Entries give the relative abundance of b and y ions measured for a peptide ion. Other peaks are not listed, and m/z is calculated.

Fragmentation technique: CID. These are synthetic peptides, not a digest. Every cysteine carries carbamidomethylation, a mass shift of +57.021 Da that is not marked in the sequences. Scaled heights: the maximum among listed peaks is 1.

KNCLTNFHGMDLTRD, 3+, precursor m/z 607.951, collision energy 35
196.100:0.001 "y3(2+)" / 202.092:0.001 "b3(2+)" / 243.145:0.014 "b2" / 290.146:0.014 "y2" / 309.157:0.004 "b5(2+)" / 310.156:0.002 "y5(2+)"
366.179:0.003 "b6(2+)" / 391.194:0.031 "y3" / 403.176:0.016 "b3" / 404.187:0.002 "y7(2+)" / 439.713:0.019 "b7(2+)" / 472.716:0.221 "y8(2+)"
504.278:0.236 "y4" / 508.243:0.165 "b8(2+)" / 516.260:0.035 "b4" / 536.753:0.143 "b9(2+)" / 546.251:0.045 "y9(2+)" / 602.273:0.118 "b10(2+)"
603.272:0.011 "y10(2+)" / 617.308:0.005 "b5" / 619.305:0.112 "y5" / 653.796:0.140 "y11(2+)" / 659.787:0.213 "b11(2+)" / 710.338:0.131 "y12(2+)"
716.329:0.046 "b12(2+)" / 731.350:0.039 "b6" / 750.345:0.139 "y6" / 766.853:0.018 "b13(2+)" / 790.353:0.309 "y13(2+)" / 807.367:0.665 "y7"
847.375:1.000 "y14(2+)" / 878.419:0.139 "b7" / 944.425:0.096 "y8" / 1015.478:0.003 "b8" / 1091.494:0.022 "y9" / 1205.537:0.019 "y10"
1306.584:0.016 "y11" / 1419.669:0.006 "y12"

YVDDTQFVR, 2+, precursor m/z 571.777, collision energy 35
175.119:0.002 "y1" / 263.139:0.958 "b2" / 274.187:0.146 "y2" / 275.161:0.014 "y4(2+)" / 378.166:0.209 "b3" / 383.198:0.002 "y6(2+)"
421.256:0.406 "y3" / 440.712:0.014 "y7(2+)" / 490.246:0.057 "y8(2+)" / 493.193:0.199 "b4" / 549.314:0.368 "y4" / 594.241:0.155 "b5"
650.362:0.432 "y5" / 722.299:0.106 "b6" / 765.389:0.505 "y6" / 880.416:1.000 "y7" / 968.436:0.145 "b8" / 979.484:0.154 "y8"

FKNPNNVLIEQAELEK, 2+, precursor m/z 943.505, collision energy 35
276.155:0.070 "y2" / 276.171:0.070 "b2" / 389.239:0.068 "y3" / 390.214:0.266 "b3" / 464.256:0.002 "b8(2+)" / 480.256:0.001 "y8(2+)"
487.266:0.007 "b4" / 518.282:0.059 "y4" / 585.319:0.009 "b10(2+)" / 586.332:0.006 "y10(2+)" / 589.319:0.085 "y5" / 601.309:0.023 "b5"
643.354:0.004 "y11(2+)" / 649.349:0.009 "b11(2+)" / 700.375:0.117 "y12(2+)" / 715.352:0.045 "b6" / 717.378:0.142 "y6" / 748.901:0.100 "y13(2+)"
749.388:0.121 "b13(2+)" / 814.421:0.185 "b7" / 846.420:0.446 "y7" / 870.452:0.122 "b15(2+)" / 927.505:0.110 "b8" / 959.504:0.321 "y8"
1040.589:0.187 "b9" / 1072.589:0.700 "y9" / 1169.631:0.094 "b10" / 1171.657:0.204 "y10" / 1285.700:0.131 "y11" / 1297.690:0.044 "b11"
1368.727:0.048 "b12" / 1399.743:0.053 "y12" / 1496.796:1.000 "y13" / 1497.770:0.937 "b13" / 1610.838:0.356 "y14" / 1610.854:0.356 "b14"
1738.933:0.001 "y15" / 1739.896:0.027 "b15"

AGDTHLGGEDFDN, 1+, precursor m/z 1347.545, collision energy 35
482.199:0.054 "b5" / 510.183:0.002 "y4" / 595.283:0.280 "b6" / 652.305:0.078 "b7" / 696.247:0.006 "y6" / 709.326:0.047 "b8"
753.269:0.032 "y7" / 838.369:0.195 "b9" / 866.353:0.113 "y8" / 953.396:0.362 "b10" / 1003.412:0.106 "y9" / 1100.464:0.280 "b11"
1104.459:0.559 "y10" / 1215.491:1.000 "b12" / 1219.486:0.063 "y11" / 1276.508:0.012 "y12"

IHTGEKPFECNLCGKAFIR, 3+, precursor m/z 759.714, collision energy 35
251.150:0.551 "b2" / 288.203:0.072 "y2" / 346.216:0.042 "y6(2+)" / 352.198:0.142 "b3" / 382.208:0.008 "b7(2+)" / 409.219:0.037 "b4"
426.231:0.125 "y7(2+)" / 435.271:0.088 "y3" / 506.309:0.281 "y4" / 520.264:0.112 "b9(2+)" / 538.262:0.132 "b5" / 539.795:0.085 "y9(2+)"
600.279:0.130 "b10(2+)" / 619.810:0.350 "y10(2+)" / 634.404:0.147 "y5" / 657.301:0.200 "b11(2+)" / 666.357:0.215 "b6" / 684.332:0.269 "y11(2+)"
691.425:0.477 "y6" / 713.843:0.290 "b12(2+)" / 763.410:0.034 "b7" / 793.858:0.144 "b13(2+)" / 806.392:1.000 "y13(2+)" / 822.369:0.161 "b14(2+)"
851.456:0.642 "y7" / 870.440:0.688 "y14(2+)" / 886.416:0.198 "b15(2+)" / 910.478:0.104 "b8" / 921.935:0.089 "b16(2+)" / 934.961:0.139 "y15(2+)"
964.540:0.702 "y8" / 995.469:0.153 "b17(2+)" / 1039.521:0.152 "b9" / 1052.011:0.123 "b18(2+)" / 1078.583:0.081 "y9" / 1082.525:0.061 "y18(2+)"
1199.551:0.024 "b10" / 1238.613:0.091 "y10" / 1313.594:0.038 "b11" / 1367.656:0.033 "y11" / 1426.678:0.021 "b12" / 1611.777:0.097 "y13"
1739.872:0.003 "y14" / 1925.936:0.002 "y16"

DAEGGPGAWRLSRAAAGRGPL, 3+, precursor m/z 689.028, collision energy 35
229.155:0.013 "y2" / 250.153:0.002 "y5(2+)" / 286.176:0.014 "y3" / 316.114:0.008 "b3" / 321.190:0.001 "y7(2+)" / 373.135:0.004 "b4"
430.157:0.007 "b5" / 434.759:0.009 "y9(2+)" / 442.277:0.006 "y4" / 478.275:0.033 "y10(2+)" / 499.228:0.026 "b10(2+)" / 499.299:0.026 "y5"
527.210:0.011 "b6" / 534.817:0.048 "y11(2+)" / 555.770:0.020 "b11(2+)" / 570.336:0.054 "y6" / 584.231:1.000 "b7" / 599.286:0.016 "b12(2+)"
641.373:0.071 "y7" / 655.268:0.029 "b8" / 677.337:0.121 "b13(2+)" / 705.907:0.014 "y13(2+)" / 712.410:0.131 "y8" / 741.426:0.014 "y14(2+)"
748.374:0.010 "b15(2+)" / 769.937:0.023 "y15(2+)" / 783.892:0.012 "b16(2+)" / 812.403:0.035 "b17(2+)" / 818.463:0.026 "y16(2+)" / 841.348:0.007 "b9"
846.974:0.030 "y17(2+)" / 875.485:0.045 "y18(2+)" / 890.453:0.035 "b18(2+)" / 918.964:0.017 "b19(2+)" / 940.006:0.016 "y19(2+)" / 955.543:0.003 "y10"
967.491:0.017 "b20(2+)" / 975.524:0.002 "y20(2+)" / 997.449:0.016 "b10" / 1068.627:0.002 "y11" / 1110.533:0.006 "b11" / 1197.565:0.004 "b12"
1623.799:0.001 "b17"

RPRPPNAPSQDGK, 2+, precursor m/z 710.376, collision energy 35
254.161:0.059 "b2" / 319.161:0.016 "y3" / 410.262:0.017 "b3" / 443.754:0.010 "b8(2+)" / 447.220:0.003 "y4" / 507.315:0.009 "b4"
551.299:0.012 "b10(2+)" / 608.813:1.000 "b11(2+)" / 637.323:0.142 "b12(2+)" / 702.342:0.141 "y7" / 718.411:0.004 "b6" / 789.448:0.003 "b7"
886.501:0.005 "b8" / 913.437:0.007 "y9" / 1010.490:0.060 "y10" / 1166.591:0.088 "y11" / 1263.644:0.009 "y12" / 1273.640:0.004 "b12"

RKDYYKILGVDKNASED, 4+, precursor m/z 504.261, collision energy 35
143.105:0.001 "b2(2+)" / 188.436:0.001 "b4(3+)" / 200.619:0.005 "b3(2+)" / 263.087:0.012 "y2" / 282.150:0.003 "b4(2+)" / 285.203:0.002 "b2"
285.489:0.002 "b6(3+)" / 323.184:0.002 "b7(3+)" / 332.151:0.008 "y6(2+)" / 350.119:0.011 "y3" / 363.682:0.006 "b5(2+)" / 379.885:0.007 "b9(3+)"
389.664:0.009 "y7(2+)" / 400.230:0.007 "b3" / 412.908:0.065 "b10(3+)" / 421.157:0.008 "y4" / 427.730:0.026 "b6(2+)" / 430.230:0.010 "y12(3+)"
439.199:0.017 "y8(2+)" / 451.250:0.061 "b11(3+)" / 484.272:0.050 "b7(2+)" / 484.584:0.050 "y13(3+)" / 493.949:0.011 "b12(3+)" / 524.251:0.002 "y10(2+)"
531.963:0.008 "b13(3+)" / 535.199:0.008 "y5" / 540.814:0.056 "b8(2+)" / 555.642:0.075 "b14(3+)" / 563.294:0.003 "b4" / 569.324:0.054 "b9(2+)"
577.281:0.005 "y15(3+)" / 618.859:0.157 "b10(2+)" / 619.979:0.029 "y16(3+)" / 627.667:1.000 "b16(3+)" / 644.841:0.003 "y12(2+)" / 663.294:0.020 "y6"
676.372:0.038 "b11(2+)" / 726.357:0.006 "b5" / 726.372:0.006 "y13(2+)" / 740.420:0.011 "b12(2+)" / 778.321:0.031 "y7" / 797.441:0.006 "b13(2+)"
807.904:0.003 "y14(2+)" / 832.960:0.005 "b14(2+)" / 854.452:0.005 "b6" / 865.418:0.002 "y15(2+)" / 876.476:0.003 "b15(2+)" / 877.390:0.002 "y8"
929.465:0.001 "y16(2+)" / 934.411:0.002 "y9" / 967.536:0.001 "b7" / 1080.620:0.001 "b8" / 1137.641:0.001 "b9" / 1236.710:0.001 "b10"

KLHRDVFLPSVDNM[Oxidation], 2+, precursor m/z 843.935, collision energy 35
242.186:0.001 "b2" / 280.096:0.028 "y2" / 379.245:0.007 "b3" / 395.123:0.030 "y3" / 494.192:0.019 "y4" / 505.301:0.007 "b8(2+)"
535.346:0.017 "b4" / 581.224:0.010 "y5" / 597.343:0.019 "b10(2+)" / 646.877:0.040 "b11(2+)" / 650.373:0.059 "b5" / 654.816:0.001 "y11(2+)"
678.276:0.709 "y6" / 704.391:0.168 "b12(2+)" / 723.346:0.060 "y12(2+)" / 749.442:0.091 "b6" / 761.412:0.136 "b13(2+)" / 779.888:0.051 "y13(2+)"
791.360:0.147 "y7" / 896.510:0.190 "b7" / 938.429:0.041 "y8" / 1009.594:1.000 "b8" / 1037.497:0.023 "y9" / 1106.647:0.029 "b9"
1152.524:0.005 "y10" / 1193.679:0.017 "b10" / 1292.747:0.082 "b11" / 1308.625:0.016 "y11" / 1407.774:0.099 "b12" / 1445.684:0.008 "y12"
1521.817:0.004 "b13" / 1558.768:0.003 "y13"

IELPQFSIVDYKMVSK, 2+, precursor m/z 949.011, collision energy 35
333.213:0.010 "y3" / 356.218:0.011 "b3" / 453.271:0.003 "b4" / 464.254:0.030 "y4" / 485.257:0.003 "y8(2+)" / 581.329:0.012 "b5"
585.315:0.001 "y10(2+)" / 592.349:0.034 "y5" / 658.850:0.007 "y11(2+)" / 717.387:0.002 "b12(2+)" / 728.398:0.040 "b6" / 755.412:0.138 "y6"
771.405:1.000 "y13(2+)" / 815.430:0.023 "b7" / 827.947:0.541 "y14(2+)" / 832.442:0.011 "b14(2+)" / 870.439:0.081 "y7" / 875.958:0.019 "b15(2+)"
892.469:0.031 "y15(2+)" / 928.514:0.029 "b8" / 969.507:0.099 "y8" / 1027.582:0.026 "b9" / 1082.591:0.054 "y9" / 1142.609:0.053 "b10"
1169.623:0.141 "y10" / 1305.672:0.020 "b11" / 1316.692:0.092 "y11" / 1433.767:0.010 "b12" / 1444.750:0.019 "y12" / 1541.803:0.114 "y13"
1564.808:0.009 "b13" / 1654.887:0.009 "y14" / 1663.876:0.039 "b14" / 1750.908:0.007 "b15"

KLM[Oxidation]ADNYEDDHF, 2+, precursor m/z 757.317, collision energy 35
242.186:0.023 "b2" / 303.145:0.177 "y2" / 389.222:0.032 "b3" / 413.156:0.002 "y6(2+)" / 418.172:0.231 "y3" / 460.259:0.034 "b4"
470.178:0.004 "y7(2+)" / 491.221:0.002 "b8(2+)" / 533.199:0.151 "y4" / 575.286:0.244 "b5" / 606.248:0.005 "b10(2+)" / 636.727:0.041 "y10(2+)"
662.242:0.221 "y5" / 674.777:1.000 "b11(2+)" / 689.329:0.042 "b6" / 693.269:0.155 "y11(2+)" / 825.305:0.098 "y6" / 852.392:0.049 "b7"
939.348:0.396 "y7" / 981.435:0.147 "b8" / 1054.375:0.159 "y8" / 1096.462:0.465 "b9" / 1125.412:0.268 "y9" / 1211.489:0.626 "b10"
1272.447:0.202 "y10" / 1348.547:0.005 "b11" / 1385.531:0.163 "y11"

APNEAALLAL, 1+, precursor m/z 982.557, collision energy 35
283.140:0.001 "b3" / 412.183:0.095 "b4" / 429.307:0.007 "y4" / 483.220:0.062 "b5" / 500.344:0.007 "y5" / 554.257:0.076 "b6"
571.381:0.003 "y6" / 667.341:0.280 "b7" / 700.424:0.003 "y7" / 780.425:0.896 "b8" / 814.467:0.007 "y8" / 851.462:1.000 "b9"
911.520:0.003 "y9"

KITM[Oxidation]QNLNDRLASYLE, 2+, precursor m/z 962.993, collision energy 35
343.234:0.014 "b3" / 424.208:0.016 "y3" / 480.253:0.004 "b8(2+)" / 490.269:0.022 "b4" / 511.240:0.027 "y4" / 582.277:0.017 "y5"
597.312:0.011 "y10(2+)" / 615.817:0.036 "b10(2+)" / 618.328:0.031 "b5" / 654.333:0.023 "y11(2+)" / 672.359:0.080 "b11(2+)" / 695.361:0.035 "y6"
707.877:0.227 "b12(2+)" / 718.362:0.027 "y12(2+)" / 732.371:0.041 "b6" / 751.393:0.153 "b13(2+)" / 832.925:0.304 "b14(2+)" / 842.404:0.032 "y14(2+)"
845.455:0.086 "b7" / 851.462:0.525 "y7" / 889.467:1.000 "b15(2+)" / 966.489:0.015 "y8" / 1074.525:0.278 "b9" / 1080.532:0.155 "y9"
1193.616:0.100 "y10" / 1230.626:0.046 "b10" / 1307.659:0.113 "y11" / 1343.710:0.055 "b11" / 1414.747:0.072 "b12" / 1435.718:0.058 "y12"
1501.779:0.016 "b13" / 1582.753:0.040 "y13" / 1664.842:0.008 "b14" / 1683.801:0.065 "y14" / 1777.927:0.003 "b15" / 1796.885:0.029 "y15"